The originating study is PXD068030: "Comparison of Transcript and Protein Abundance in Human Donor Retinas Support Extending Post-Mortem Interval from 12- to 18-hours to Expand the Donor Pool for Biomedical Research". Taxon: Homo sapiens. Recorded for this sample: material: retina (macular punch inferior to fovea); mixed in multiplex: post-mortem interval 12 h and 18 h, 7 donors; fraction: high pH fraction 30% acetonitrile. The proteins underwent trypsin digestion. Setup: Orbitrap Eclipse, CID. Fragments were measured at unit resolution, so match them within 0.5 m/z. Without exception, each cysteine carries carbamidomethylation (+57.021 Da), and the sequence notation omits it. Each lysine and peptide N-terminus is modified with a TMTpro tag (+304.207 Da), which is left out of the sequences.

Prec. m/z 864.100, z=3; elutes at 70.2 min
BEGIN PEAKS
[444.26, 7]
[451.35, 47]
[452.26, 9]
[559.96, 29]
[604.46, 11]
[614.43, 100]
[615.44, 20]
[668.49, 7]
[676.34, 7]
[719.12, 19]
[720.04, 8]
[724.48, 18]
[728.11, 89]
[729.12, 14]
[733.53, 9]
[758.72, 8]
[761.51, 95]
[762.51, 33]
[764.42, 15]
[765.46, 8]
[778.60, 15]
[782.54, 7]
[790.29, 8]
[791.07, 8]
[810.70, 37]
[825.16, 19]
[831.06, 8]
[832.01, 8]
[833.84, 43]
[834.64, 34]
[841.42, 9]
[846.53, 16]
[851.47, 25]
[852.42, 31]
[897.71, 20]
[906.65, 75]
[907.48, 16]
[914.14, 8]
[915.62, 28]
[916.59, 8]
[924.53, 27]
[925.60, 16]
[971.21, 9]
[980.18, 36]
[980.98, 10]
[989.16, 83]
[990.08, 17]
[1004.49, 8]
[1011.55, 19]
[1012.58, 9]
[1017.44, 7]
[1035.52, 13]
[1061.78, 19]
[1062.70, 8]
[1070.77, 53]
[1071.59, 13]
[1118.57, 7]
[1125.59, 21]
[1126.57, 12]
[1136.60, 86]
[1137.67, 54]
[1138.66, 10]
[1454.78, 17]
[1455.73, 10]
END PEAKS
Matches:
* GLECSPSTPTMNSYFYK - confident, 99%
PTMs: only the fixed ones
Elemental formula: C103[13C]14H178N22[15N]4O35S2
Monoisotopic mass: 2589.2740 Da
Intensity explained: 76%
Bonds covered: 11 of 16
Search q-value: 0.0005
From protein: Protein VAC14 homolog (VAC14, Q08AM6)
Location: 513-529
Protein's organism: Homo sapiens
Order not fixed by the main ion series: G1-E3, P6-S7, P9-M11
Matched peaks: 451.35: y1; 452.26: y1 13C; 559.96: b8-H2O++; 604.46: b3; 614.43: y2; 615.44: y2 13C; 724.48: b11-H2O++; 728.11: y9++; 733.53: b11++; 761.51: y3; 762.51: y3 13C; 764.42: b4; 765.46: b4 13C; 778.60: y10++; 790.29: b12++; 825.16: b13-H2O++; 833.84: b13++; 851.47: b5; 906.65: b14-H2O++ or y4-H2O; 914.14: y13++; 915.62: b14++; 924.53: y4; 925.60: y4 13C; 980.18: b15-H2O++; 989.16: b15++; 1011.55: y5; 1012.58: y5 13C; 1017.44: b7-H2O; 1035.52: b7; 1070.77: b16++; 1118.57: b8-H2O; 1125.59: y6; 1126.57: y6 13C; 1136.60: b8; 1137.67: b8 13C; 1454.78: y9; 1455.73: y9 13C